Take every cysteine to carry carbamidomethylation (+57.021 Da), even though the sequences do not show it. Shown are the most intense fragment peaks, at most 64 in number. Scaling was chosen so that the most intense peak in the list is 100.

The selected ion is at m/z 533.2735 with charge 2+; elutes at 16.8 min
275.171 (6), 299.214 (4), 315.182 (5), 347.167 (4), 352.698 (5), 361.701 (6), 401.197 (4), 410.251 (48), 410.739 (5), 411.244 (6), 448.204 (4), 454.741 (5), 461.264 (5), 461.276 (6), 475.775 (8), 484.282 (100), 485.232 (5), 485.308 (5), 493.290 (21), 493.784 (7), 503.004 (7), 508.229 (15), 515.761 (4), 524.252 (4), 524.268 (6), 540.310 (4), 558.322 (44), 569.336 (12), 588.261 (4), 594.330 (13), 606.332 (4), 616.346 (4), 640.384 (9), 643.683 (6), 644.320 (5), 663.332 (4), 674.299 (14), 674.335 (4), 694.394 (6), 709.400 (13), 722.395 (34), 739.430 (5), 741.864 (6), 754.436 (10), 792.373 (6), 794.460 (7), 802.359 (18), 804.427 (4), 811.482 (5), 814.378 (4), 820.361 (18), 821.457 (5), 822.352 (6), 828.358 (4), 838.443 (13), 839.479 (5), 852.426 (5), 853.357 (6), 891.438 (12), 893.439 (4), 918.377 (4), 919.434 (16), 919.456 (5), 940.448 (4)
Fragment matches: y4 at 461.276 | y5 at 558.322 | y7 at 852.426 | b4 at 508.229 | b7 at 820.361 | b8 at 919.434 | y5-H2O at 540.310 | y7-H3PO4 at 754.436 | b4-H3PO4 at 410.251 | b5-NH3 at 588.261 | b6-H3PO4 at 594.330 | b6-H2O at 674.299 | b7-H3PO4 at 722.395 | b7-H2O at 802.359 | b7-H3PO4 2+ at 361.701 | b8-H3PO4 at 821.457 | a3 at 299.214 | a7 at 792.373 | a8 at 891.438 | prec-H3PO4 2+ at 484.282 | prec-H2O 2+ at 524.268
Best candidate: GRIT[+79.9663]PSQVK [0.99]
Mods: phosphorylation on T4; Molecular formula: C42H77N14O16P; Precursor mass error: -5.2 ppm; Share of listed intensity explained: 60%; Protein match: Vacuolar protein sorting-associated protein 8 homolog (VPS8, Q8N3P4); Position in protein: 1328-1336; Protein's organism: Homo sapiens; Neutral mass: 1064.532 Da; Order taken from the database: G1-R2, I3-T4, S6-Q7

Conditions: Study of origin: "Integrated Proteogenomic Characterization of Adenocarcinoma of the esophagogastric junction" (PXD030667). The specimen is from Homo sapiens. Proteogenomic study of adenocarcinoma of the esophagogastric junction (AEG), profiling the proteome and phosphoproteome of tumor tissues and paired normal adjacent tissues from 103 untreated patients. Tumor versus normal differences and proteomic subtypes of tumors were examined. Protein cleavage by trypsin. Spectrometer: autoflex.